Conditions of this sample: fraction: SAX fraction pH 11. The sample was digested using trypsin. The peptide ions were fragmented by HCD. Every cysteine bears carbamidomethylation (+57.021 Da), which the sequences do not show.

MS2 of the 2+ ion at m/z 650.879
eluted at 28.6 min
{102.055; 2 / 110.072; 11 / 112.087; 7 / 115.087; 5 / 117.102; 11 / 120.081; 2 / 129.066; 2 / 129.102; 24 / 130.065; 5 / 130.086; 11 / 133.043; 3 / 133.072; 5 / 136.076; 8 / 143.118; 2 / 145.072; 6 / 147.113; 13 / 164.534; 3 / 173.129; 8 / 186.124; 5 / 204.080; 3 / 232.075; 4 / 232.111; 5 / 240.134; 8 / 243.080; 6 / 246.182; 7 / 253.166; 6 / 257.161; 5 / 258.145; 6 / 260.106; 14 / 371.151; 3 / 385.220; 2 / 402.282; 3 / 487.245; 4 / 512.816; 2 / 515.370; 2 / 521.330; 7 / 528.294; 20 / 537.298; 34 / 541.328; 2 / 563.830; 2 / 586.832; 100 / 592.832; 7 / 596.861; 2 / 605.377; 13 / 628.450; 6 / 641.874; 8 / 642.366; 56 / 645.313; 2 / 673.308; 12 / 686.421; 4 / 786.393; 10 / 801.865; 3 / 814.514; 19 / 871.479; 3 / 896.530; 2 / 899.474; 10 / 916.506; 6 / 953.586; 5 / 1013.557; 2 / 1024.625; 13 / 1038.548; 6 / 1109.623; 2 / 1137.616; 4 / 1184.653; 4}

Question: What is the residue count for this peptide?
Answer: A total of 11 residues.

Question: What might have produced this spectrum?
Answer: VCARGEIIRVK
Probability correct: 0.99

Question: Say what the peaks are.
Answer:
- y1 +K, 147.113
- y2 +V, 246.182
- y3 +R, 402.282
- y4 +I, 515.370
- y5 +I, 628.450
- y7 +GE, 814.514
- y9(2+) +AR, 521.330
- b2 +VC, 260.106
- b4 +AR, 487.245
- b6 +GE, 673.308
- b7 +I, 786.393
- b8 +I, 899.474
- b9(2+) +R, 528.294
- y1-18, 129.102
- y1-17, 130.086
- y8-17, 953.586
- y9-17, 1024.625
- y9-17(2+), 512.816
- y10-17, 1184.653
- y10-17(2+), 592.832
- b9-17, 1038.548
- b10-17, 1137.616
- a2, 232.111
- a6, 645.313
- a8, 871.479
- precursor-18(2+), 641.874
- precursor-17(2+), 642.366
- internal CA-28, 204.080
- internal CA, 232.075
- immonium E, 102.055
- immonium R-17, 112.087
- immonium C(cam), 133.043

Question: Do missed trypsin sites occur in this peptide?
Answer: Total missed: 2 (after R4 and R9).

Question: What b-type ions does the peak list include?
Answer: b2, b4, b6, b7, b8 and b9.